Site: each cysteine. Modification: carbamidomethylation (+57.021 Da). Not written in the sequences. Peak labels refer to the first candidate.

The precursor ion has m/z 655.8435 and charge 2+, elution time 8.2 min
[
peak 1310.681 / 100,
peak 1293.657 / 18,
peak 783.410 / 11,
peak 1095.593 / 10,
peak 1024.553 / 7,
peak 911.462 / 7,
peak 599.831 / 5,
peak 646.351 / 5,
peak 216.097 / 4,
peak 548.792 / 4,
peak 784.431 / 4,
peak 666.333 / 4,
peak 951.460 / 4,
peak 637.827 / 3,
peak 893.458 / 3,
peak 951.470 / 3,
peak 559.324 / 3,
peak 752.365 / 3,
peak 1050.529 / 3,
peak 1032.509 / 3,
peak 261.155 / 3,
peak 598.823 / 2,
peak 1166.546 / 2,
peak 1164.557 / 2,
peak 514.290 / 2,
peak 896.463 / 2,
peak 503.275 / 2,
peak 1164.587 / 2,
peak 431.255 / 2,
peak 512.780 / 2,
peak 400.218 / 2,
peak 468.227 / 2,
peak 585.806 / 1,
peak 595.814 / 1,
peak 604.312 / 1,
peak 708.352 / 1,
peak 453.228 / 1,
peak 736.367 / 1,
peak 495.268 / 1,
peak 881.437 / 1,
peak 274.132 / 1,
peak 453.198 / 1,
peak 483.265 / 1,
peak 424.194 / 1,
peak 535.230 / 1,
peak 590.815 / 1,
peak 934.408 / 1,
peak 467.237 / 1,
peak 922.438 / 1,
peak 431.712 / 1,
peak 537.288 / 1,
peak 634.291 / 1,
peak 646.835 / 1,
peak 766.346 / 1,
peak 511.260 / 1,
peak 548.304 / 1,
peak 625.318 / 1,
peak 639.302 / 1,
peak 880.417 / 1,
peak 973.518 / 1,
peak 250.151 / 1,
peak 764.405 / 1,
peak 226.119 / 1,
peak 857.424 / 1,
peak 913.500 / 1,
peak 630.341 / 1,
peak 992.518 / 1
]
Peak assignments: y2 +NK at 261.155, y4 +AV at 431.255, y5 +Q at 559.324, y6 +S at 646.351, y7 +H at 783.410, y8 +Q at 911.462, y9 +L at 1024.553, y9++ at 512.780, y10 +A at 1095.593, y10++ at 548.304, y11++ +T at 598.823, b2 +NT at 216.097, b4 +AL at 400.218, b7 +QHS at 752.365, b8 +Q at 880.417, b9 +A at 951.460, b10 +V at 1050.529, b11 +N at 1164.587, y8-H2O at 893.458, b5-NH3 at 511.260, b8-H2O++ at 431.712, b9-H2O++ at 467.237, b10-H2O at 1032.509, precursor-H2O++ at 646.835, precursor at 1310.681, internal HSQA at 424.194
Leading candidate: NTALQHSQAVNK - 0.99
Chemical formula: C54H91N19O19; Precursor error: -1.1 ppm; Explained intensity: 68%; Backbone bonds with an ion: 11 of 11; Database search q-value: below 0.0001; Protein: LemA protein (SAMN05444388_113102, A0A1M6S338); Protein positions: 27-38; Species: Flavobacterium johnsoniae; Residues the ladder does not order: none

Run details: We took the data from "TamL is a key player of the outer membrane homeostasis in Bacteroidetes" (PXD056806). Sample origin: Flavobacterium johnsoniae. The sample was digested using trypsin. The instrument in this experiment was timsTOF Pro.